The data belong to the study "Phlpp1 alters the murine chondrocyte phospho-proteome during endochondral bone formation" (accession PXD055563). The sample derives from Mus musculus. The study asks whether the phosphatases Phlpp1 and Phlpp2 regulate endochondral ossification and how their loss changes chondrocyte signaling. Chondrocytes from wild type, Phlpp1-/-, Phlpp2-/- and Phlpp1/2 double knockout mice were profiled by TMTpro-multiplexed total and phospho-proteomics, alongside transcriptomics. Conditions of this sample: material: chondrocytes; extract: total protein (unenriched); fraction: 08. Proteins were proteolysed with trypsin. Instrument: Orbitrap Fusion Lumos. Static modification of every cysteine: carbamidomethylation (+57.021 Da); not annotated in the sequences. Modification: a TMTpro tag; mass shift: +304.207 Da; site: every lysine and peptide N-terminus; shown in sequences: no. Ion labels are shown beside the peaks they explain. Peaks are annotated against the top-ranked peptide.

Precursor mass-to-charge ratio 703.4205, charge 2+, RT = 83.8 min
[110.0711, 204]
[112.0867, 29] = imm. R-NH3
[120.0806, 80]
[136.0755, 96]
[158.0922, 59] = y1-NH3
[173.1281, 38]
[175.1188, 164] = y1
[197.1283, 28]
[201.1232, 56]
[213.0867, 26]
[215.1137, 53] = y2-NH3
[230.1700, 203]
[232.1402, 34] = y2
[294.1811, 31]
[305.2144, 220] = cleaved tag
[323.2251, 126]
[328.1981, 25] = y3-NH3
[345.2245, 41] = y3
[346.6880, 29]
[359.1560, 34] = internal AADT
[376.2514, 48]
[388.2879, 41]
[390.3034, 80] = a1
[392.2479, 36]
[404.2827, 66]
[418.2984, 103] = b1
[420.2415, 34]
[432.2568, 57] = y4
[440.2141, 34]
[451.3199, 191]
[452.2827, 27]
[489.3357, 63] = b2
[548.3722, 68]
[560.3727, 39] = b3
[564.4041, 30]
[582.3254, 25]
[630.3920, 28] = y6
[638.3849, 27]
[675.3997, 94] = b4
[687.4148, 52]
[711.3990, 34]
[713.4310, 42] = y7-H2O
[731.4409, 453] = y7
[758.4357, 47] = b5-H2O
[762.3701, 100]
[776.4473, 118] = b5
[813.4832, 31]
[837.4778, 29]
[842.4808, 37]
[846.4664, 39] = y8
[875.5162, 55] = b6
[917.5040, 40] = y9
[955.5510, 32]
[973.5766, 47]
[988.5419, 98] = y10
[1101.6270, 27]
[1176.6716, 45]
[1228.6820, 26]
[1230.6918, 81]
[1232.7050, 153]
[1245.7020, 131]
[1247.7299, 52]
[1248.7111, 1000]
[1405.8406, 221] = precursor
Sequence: LAADTVVSLGR, confident
Mods: only the fixed ones
Chemical formula: C55[13C]7H109N15[15N]2O19
Explained intensity: 40%
Backbone bonds with an ion: 10 of 10
Stretches of unproven order: none